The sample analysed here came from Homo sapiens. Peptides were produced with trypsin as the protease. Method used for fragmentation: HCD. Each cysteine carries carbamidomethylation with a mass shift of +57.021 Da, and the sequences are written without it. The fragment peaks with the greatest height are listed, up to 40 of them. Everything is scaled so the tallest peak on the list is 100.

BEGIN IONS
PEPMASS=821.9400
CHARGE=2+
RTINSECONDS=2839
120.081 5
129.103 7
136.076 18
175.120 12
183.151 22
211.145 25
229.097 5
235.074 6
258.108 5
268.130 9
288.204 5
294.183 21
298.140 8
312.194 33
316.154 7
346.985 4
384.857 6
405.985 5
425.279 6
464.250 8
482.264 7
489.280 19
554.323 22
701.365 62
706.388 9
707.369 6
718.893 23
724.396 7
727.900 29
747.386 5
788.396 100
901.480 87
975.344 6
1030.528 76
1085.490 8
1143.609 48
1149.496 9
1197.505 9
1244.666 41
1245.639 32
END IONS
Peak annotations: 175.120 (y1), 288.204 (y2), 489.280 (y4), 701.365 (y6), 788.396 (y7), 901.480 (y8), 1030.528 (y9), 1143.609 (y10), 1244.666 (y11), 727.900 (y13²⁺), 718.893 (y13-H2O²⁺), 268.130 (b3-H2O), 482.264 (b5-H2O), 724.396 (b7-H2O), 183.151 (PL-CO internal), 211.145 (PL internal), 294.183 (TPL-H2O internal), 312.194 (TPL internal), 425.279 (PLTL internal), 554.323 (PLTLE internal)
Possible identities:
* STPLTLEISPDNSLR | confident
Mods: none | Elemental formula: C70H119N19O26 | Error: +4.9 ppm | Bond coverage: 10 of 14 | Source protein: E3 ubiquitin-protein ligase PDZRN3 (PDZRN3, Q9UPQ7) | Position in protein: 766-780 | Organism: Homo sapiens | Observed mass: 1641.865 Da